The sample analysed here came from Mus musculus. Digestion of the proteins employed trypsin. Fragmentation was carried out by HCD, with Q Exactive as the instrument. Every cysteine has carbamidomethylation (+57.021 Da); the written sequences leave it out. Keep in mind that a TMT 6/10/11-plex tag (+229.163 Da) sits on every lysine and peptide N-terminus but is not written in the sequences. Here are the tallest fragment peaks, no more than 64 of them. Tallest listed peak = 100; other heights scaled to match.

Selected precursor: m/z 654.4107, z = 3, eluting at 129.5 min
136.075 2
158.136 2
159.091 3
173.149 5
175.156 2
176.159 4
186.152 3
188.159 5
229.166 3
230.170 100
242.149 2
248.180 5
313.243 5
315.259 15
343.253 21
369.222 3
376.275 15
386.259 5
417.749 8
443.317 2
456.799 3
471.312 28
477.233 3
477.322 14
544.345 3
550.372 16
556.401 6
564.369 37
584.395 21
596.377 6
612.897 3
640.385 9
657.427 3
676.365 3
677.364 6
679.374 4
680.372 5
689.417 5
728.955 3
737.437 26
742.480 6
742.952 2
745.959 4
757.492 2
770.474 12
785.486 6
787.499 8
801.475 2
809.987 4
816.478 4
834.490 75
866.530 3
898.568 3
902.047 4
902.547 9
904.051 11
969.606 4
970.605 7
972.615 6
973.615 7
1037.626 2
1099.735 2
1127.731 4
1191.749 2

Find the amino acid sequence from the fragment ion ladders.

In neutral form, the 3+ precursor at m/z 654.4107 has a mass of 1960.210 Da.

Reading the y ions from the C-terminus, with water plus a proton (19.018) as the start:
y1 376.275: +357.257 = K(+229.16)
y2 477.322: +101.047 = T
y3 640.385: +163.063 = Y
y4 737.437: +97.052 = P
y5 834.490: +97.053 = P
y6 1191.749: +357.259 = K(+229.16)
MH+ minus the last y ion: 769.47 = a gap (residues unknown)

Reading from the N-terminal end, the b series starts at a proton (1.007):
b1 343.253: +342.246 = L/I with the terminal +229.16
b2 471.312: +128.059 = Q
b3 584.395: +113.083 = L/I
b4 770.474: +186.079 = W
b5 1127.731: +357.257 = K(+229.16)

The sequence assigned to this spectrum is IQLWKPPYTK, and its computed mass is 1960.212 Da. The ladders do not distinguish L from I.

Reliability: very strong
Annotation: 136.08 is imm Y, 159.09 is imm W, 230.17 is whole tag, 242.15 is QL internal, 315.26 is a1, 343.25 is b1, 369.22 is y4 2+, 376.28 is y1, 417.75 is y5 2+, 443.32 is a2, 471.31 is b2, 477.32 is y2, 544.35 is WK internal, 556.40 is a3, 564.37 is b5 2+, 584.40 is b3, 596.38 is y6 2+, 612.90 is b6 2+, 640.39 is y3, 657.43 is LWK internal, 689.42 is y7 2+, 737.44 is y4, 742.48 is a4, 742.95 is b8 2+, 745.96 is y8 2+, 770.47 is b4, 785.49 is QLWK internal, 801.48 is y9-NH3 2+, 809.99 is y9 2+, 816.48 is y5-H2O, 834.49 is y5, 1099.74 is a5, 1127.73 is b5, 1191.75 is y6